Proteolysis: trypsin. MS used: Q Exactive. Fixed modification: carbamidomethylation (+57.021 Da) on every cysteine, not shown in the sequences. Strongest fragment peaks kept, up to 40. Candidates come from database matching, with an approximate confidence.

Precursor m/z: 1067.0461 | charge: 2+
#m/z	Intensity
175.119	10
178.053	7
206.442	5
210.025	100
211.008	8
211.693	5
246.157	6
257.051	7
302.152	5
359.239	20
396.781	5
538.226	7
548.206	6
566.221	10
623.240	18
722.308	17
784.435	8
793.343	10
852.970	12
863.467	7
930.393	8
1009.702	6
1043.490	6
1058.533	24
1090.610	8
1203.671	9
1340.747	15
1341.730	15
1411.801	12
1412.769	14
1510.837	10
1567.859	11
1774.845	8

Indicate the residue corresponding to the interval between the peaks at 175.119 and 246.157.
Spacing 71.038 -> alanine (A), residue mass 71.037.

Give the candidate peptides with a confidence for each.
(pyro)-QDTTHGVAHLLNNKFDIAR
Certainty: 99%

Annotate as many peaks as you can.
m/z 175.119: y1
m/z 246.157: y2
m/z 359.239: y3
m/z 538.226: a5
m/z 548.206: b5-H2O
m/z 566.221: b5
m/z 623.240: b6
m/z 722.308: b7
m/z 784.435: y14++
m/z 793.343: b8
m/z 852.970: y15++
m/z 863.467: y7
m/z 930.393: b9
m/z 1043.490: b10
m/z 1058.533: p-NH3++
m/z 1090.610: y9
m/z 1203.671: y10
m/z 1340.747: y11
m/z 1411.801: y12
m/z 1510.837: y13
m/z 1567.859: y14
m/z 1774.845: b16

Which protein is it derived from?
Uncharacterized protein (C3747_136g108, A0A2V2W9E3, Trypanosoma cruzi), residues 427 to 445 (not unique: other genes encoding it, 3).

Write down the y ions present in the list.
y1, y2, y3, y7, y9, y10, y11, y12, y13, y14 and y15.